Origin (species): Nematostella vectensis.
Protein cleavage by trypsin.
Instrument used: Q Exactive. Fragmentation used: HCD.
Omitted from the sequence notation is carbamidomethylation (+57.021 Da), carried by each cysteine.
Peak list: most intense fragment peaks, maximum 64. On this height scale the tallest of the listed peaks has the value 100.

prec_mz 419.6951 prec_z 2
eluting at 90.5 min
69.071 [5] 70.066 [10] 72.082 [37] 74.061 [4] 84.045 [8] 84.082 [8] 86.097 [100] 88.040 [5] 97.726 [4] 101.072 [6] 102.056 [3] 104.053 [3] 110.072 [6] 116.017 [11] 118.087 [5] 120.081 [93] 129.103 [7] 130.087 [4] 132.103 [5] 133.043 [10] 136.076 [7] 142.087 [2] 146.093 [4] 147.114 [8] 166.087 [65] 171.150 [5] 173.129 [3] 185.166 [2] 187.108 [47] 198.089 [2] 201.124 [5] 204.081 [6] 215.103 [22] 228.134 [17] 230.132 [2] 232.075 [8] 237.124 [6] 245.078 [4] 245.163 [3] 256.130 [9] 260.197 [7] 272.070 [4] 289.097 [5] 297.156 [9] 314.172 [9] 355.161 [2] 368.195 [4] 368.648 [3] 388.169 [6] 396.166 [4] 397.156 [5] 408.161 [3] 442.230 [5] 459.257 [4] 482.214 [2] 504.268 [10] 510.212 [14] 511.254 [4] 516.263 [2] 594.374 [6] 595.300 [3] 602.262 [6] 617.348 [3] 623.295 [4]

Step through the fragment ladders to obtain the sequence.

The neutral mass of the precursor (m/z 419.6951, 2+) is 837.376 Da.

The y series is read from the C-terminus and starts from water plus a proton (19.018):
y1 166.087: +147.069 = F
y2 237.124: +71.037 = A
y3 397.156: +160.032 = C(+57.02)
Spacing between the final y ion and MH+: 441.23 = an open gap

Stepping through the b ions from the N-terminus, beginning from a proton (1.007):
b2 215.103: +214.096 = a gap that could be D + V
b3 314.172: +99.069 = V
b4 442.230: +128.058 = Q
b5 602.262: +160.032 = C(+57.02)
The gap from the last b ion to the whole peptide (MH+, less water) is 218.11, which corresponds to a gap that could be A + F

These singly charged ions give only part of the sequence: (214.096 Da)VQCAF.

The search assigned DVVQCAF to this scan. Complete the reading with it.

DV accounts for the 214.096 gap (calc. 214.095).
Its calculated mass is 837.369 Da, and the precursor gives 837.376.

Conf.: 90%
Peak identities: 120.081 = imm. F, 166.087 = y1, 187.108 = a2, 72.082 = imm. V, 215.103 = b2, 228.134 = VQ internal, 133.043 = imm. C(cam), 314.172 = b3, 232.075 = CA internal, 84.045 = imm. Q-NH3, 101.072 = imm. Q, 602.262 = b5, 388.169 = VQC internal, 237.124 = y2, 204.081 = CA-CO internal, 88.040 = a1, 442.230 = b4, 289.097 = QC internal, 397.156 = y3